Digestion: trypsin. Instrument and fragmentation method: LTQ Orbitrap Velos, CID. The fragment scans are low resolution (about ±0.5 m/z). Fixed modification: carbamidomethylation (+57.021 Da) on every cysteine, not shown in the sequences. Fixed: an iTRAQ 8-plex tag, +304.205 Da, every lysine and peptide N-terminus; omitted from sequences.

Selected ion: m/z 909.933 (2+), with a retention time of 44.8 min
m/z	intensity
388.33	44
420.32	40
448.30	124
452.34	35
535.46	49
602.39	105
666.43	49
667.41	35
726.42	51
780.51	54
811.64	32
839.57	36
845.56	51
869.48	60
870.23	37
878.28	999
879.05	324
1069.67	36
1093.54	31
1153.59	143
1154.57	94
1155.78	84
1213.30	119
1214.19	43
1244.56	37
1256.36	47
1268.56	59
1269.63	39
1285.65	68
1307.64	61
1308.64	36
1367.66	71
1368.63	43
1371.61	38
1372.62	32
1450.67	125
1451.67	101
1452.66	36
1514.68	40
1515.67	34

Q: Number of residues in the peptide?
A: It has 12 residues.

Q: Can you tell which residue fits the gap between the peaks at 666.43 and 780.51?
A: The gap equals 114.08 and corresponds to asparagine (N), which has a residue mass of 114.04.

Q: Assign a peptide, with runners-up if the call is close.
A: M(+15.99)VDNEAIYDICR (very strong, 99%)

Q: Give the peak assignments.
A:
| m/z | ion |
|---|---|
| 1153.59 | y9 |
| 448.30 | y3 |
| 1154.57 | y9 isotope |
| 1367.66 | y11 |
| 1268.56 | y10 |
| 780.51 | b4 |
| 726.42 | y5 |
| 666.43 | b3 |
| 1368.63 | y11 isotope |
| 420.32 | y6 2+ |
| 1269.63 | y10 isotope |
| 1371.61 | b9 |
| 839.57 | y6 |
| 452.34 | b1 |
| 1372.62 | b9 isotope |
| 1093.54 | b7 |

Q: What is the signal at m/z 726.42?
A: m/z 726.42 is assigned as y5, that is, the last 5 residues (YDICR), charge 1+.

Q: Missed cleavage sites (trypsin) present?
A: Missed cleavages: none.

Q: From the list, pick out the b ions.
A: b1, b3, b4, b7 and b9.

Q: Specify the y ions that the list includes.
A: y3, y5, y6, y9, y10 and y11.